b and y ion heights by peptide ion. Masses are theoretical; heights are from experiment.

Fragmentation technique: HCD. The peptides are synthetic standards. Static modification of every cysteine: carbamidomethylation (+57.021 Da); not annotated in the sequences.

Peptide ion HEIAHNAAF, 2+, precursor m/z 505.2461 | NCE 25
mass_to_charge 387.188, intensity 1.000, label b7^2+
mass_to_charge 422.707, intensity 0.830, label b8^2+
mass_to_charge 351.670, intensity 0.330, label b6^2+
mass_to_charge 166.086, intensity 0.290, label y1
mass_to_charge 844.406, intensity 0.090, label b8
mass_to_charge 237.123, intensity 0.080, label y2
mass_to_charge 267.109, intensity 0.060, label b2
mass_to_charge 743.383, intensity 0.060, label y7
mass_to_charge 872.426, intensity 0.050, label y8
mass_to_charge 294.648, intensity 0.040, label b5^2+
mass_to_charge 451.230, intensity 0.040, label b4
mass_to_charge 588.289, intensity 0.040, label b5
mass_to_charge 630.299, intensity 0.040, label y6

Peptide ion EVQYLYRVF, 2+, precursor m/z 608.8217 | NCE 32
mass_to_charge 860.466, intensity 1.000, label y6
mass_to_charge 584.319, intensity 0.840, label y4
mass_to_charge 697.403, intensity 0.720, label y5
mass_to_charge 988.525, intensity 0.550, label y7
mass_to_charge 421.256, intensity 0.260, label y3
mass_to_charge 357.177, intensity 0.200, label b3
mass_to_charge 166.086, intensity 0.170, label y1
mass_to_charge 229.118, intensity 0.080, label b2
mass_to_charge 952.489, intensity 0.060, label b7
mass_to_charge 265.155, intensity 0.040, label y2
mass_to_charge 520.240, intensity 0.040, label b4

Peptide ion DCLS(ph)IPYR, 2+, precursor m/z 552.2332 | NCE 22
mass_to_charge 435.235, intensity 1.000, label y3
mass_to_charge 276.065, intensity 0.750, label b2
mass_to_charge 715.317, intensity 0.540, label y5
mass_to_charge 828.402, intensity 0.290, label y6
mass_to_charge 389.149, intensity 0.220, label b3
mass_to_charge 548.319, intensity 0.220, label y4
mass_to_charge 175.119, intensity 0.160, label y1
mass_to_charge 338.182, intensity 0.150, label y2
mass_to_charge 494.720, intensity 0.140, label y7^2+

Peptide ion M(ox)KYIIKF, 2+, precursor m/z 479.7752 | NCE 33
mass_to_charge 166.086, intensity 1.000, label y1
mass_to_charge 552.285, intensity 0.880, label b4
mass_to_charge 294.181, intensity 0.860, label y2
mass_to_charge 439.201, intensity 0.630, label b3
mass_to_charge 276.138, intensity 0.500, label b2
mass_to_charge 665.369, intensity 0.460, label b5
mass_to_charge 683.413, intensity 0.230, label y5
mass_to_charge 407.265, intensity 0.180, label y3
mass_to_charge 811.508, intensity 0.080, label y6

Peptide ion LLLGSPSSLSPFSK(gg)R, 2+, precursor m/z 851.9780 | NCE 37
mass_to_charge 1219.643, intensity 1.000, label y10
mass_to_charge 748.410, intensity 0.610, label y5
mass_to_charge 835.442, intensity 0.530, label y6
mass_to_charge 227.175, intensity 0.430, label b2
mass_to_charge 1363.696, intensity 0.350, label y12
mass_to_charge 1035.558, intensity 0.220, label y8
mass_to_charge 1122.590, intensity 0.220, label y9
mass_to_charge 948.526, intensity 0.180, label y7
mass_to_charge 175.119, intensity 0.130, label y1
mass_to_charge 1476.781, intensity 0.130, label y13
mass_to_charge 1306.675, intensity 0.110, label y11
mass_to_charge 504.289, intensity 0.060, label y3
mass_to_charge 610.325, intensity 0.050, label y10^2+
mass_to_charge 417.257, intensity 0.040, label y2
mass_to_charge 651.357, intensity 0.040, label y4
mass_to_charge 484.313, intensity 0.030, label b5
mass_to_charge 397.281, intensity 0.020, label b4

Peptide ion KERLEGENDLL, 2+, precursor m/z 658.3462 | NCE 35
mass_to_charge 536.257, intensity 1.000, label b9^2+
mass_to_charge 1071.506, intensity 0.390, label b9
mass_to_charge 478.743, intensity 0.140, label b8^2+
mass_to_charge 132.102, intensity 0.130, label y1
mass_to_charge 656.373, intensity 0.130, label b5
mass_to_charge 245.186, intensity 0.110, label y2
mass_to_charge 421.722, intensity 0.100, label b7^2+
mass_to_charge 842.437, intensity 0.100, label b7
mass_to_charge 592.799, intensity 0.090, label b10^2+
mass_to_charge 357.201, intensity 0.060, label b6^2+
mass_to_charge 414.246, intensity 0.060, label b3
mass_to_charge 956.480, intensity 0.060, label b8
mass_to_charge 713.394, intensity 0.040, label b6
mass_to_charge 527.330, intensity 0.030, label b4
mass_to_charge 1184.591, intensity 0.030, label b10
mass_to_charge 258.145, intensity 0.010, label b2
mass_to_charge 328.690, intensity 0.010, label b5^2+
mass_to_charge 1058.548, intensity 0.010, label y9
mass_to_charge 1187.590, intensity 0.010, label y10

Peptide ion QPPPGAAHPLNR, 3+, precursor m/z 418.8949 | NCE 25
mass_to_charge 515.283, intensity 1.000, label y10^2+
mass_to_charge 466.757, intensity 0.590, label y9^2+
mass_to_charge 499.299, intensity 0.340, label y4
mass_to_charge 250.153, intensity 0.120, label y4^2+
mass_to_charge 418.230, intensity 0.110, label y8^2+
mass_to_charge 636.358, intensity 0.040, label y5
mass_to_charge 318.682, intensity 0.030, label y5^2+
mass_to_charge 835.453, intensity 0.030, label y8
mass_to_charge 932.506, intensity 0.030, label y9
mass_to_charge 175.119, intensity 0.020, label y1
mass_to_charge 402.246, intensity 0.020, label y3
mass_to_charge 226.119, intensity 0.010, label b2
mass_to_charge 289.162, intensity 0.010, label y2
mass_to_charge 323.171, intensity 0.010, label b3

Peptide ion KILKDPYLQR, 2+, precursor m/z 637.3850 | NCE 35
mass_to_charge 676.378, intensity 1.000, label y5
mass_to_charge 1032.584, intensity 0.220, label y8
mass_to_charge 791.405, intensity 0.180, label y6
mass_to_charge 242.186, intensity 0.120, label b2
mass_to_charge 919.500, intensity 0.120, label y7
mass_to_charge 175.119, intensity 0.090, label y1
mass_to_charge 355.270, intensity 0.060, label b3
mass_to_charge 1145.668, intensity 0.060, label y9
mass_to_charge 460.253, intensity 0.040, label y7^2+
mass_to_charge 516.795, intensity 0.040, label y8^2+
mass_to_charge 598.392, intensity 0.030, label b5
mass_to_charge 303.178, intensity 0.020, label y2
mass_to_charge 416.262, intensity 0.020, label y3
mass_to_charge 483.365, intensity 0.020, label b4
mass_to_charge 573.338, intensity 0.020, label y9^2+
mass_to_charge 579.325, intensity 0.020, label y4

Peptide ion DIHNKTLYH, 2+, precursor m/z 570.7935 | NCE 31
mass_to_charge 156.077, intensity 1.000, label y1
mass_to_charge 456.738, intensity 0.660, label y7^2+
mass_to_charge 366.177, intensity 0.230, label b3
mass_to_charge 775.410, intensity 0.210, label y6
mass_to_charge 985.510, intensity 0.200, label b8
mass_to_charge 319.140, intensity 0.190, label y2
mass_to_charge 513.280, intensity 0.140, label y8^2+
mass_to_charge 912.469, intensity 0.110, label y7
mass_to_charge 661.367, intensity 0.080, label y5
mass_to_charge 822.447, intensity 0.080, label b7
mass_to_charge 480.220, intensity 0.070, label b4
mass_to_charge 533.272, intensity 0.060, label y4
mass_to_charge 608.315, intensity 0.040, label b5
mass_to_charge 709.363, intensity 0.040, label b6
mass_to_charge 229.118, intensity 0.030, label b2
mass_to_charge 388.208, intensity 0.030, label y6^2+
mass_to_charge 432.224, intensity 0.030, label y3